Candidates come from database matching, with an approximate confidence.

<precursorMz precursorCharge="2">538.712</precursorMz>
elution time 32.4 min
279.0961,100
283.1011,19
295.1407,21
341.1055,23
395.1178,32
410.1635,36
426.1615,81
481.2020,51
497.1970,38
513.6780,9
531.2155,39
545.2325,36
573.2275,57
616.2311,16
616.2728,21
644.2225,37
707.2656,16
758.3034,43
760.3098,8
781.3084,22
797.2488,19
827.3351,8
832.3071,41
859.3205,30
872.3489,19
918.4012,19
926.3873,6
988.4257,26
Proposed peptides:
* YDFFANNEG (prob. 95%)
Mods: none
Cleavages seen: 5 of 8
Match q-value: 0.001
Protein: Laccase BP76 (A0A0S3AND7)
Residues: 169-177
Neutral mass: 1075.409 Da
Peptide ends: one end was not made by the enzyme
Residues the ladder does not order: Y1-D2, A5-N6, E8-G9
Ions assigned:
279.0961 b(2)
426.1615 b(3)
573.2275 b(4)
758.3034 b(6)
872.3489 b(7)
781.3084 y(7)-NH3
545.2325 a(4)
410.1635 int(DFF)
481.2020 int(DFFA)

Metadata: The sample derives from Neocapritermes taracua. Peptides were produced with trypsin as the protease. The spectra were recorded on timsTOF SCP.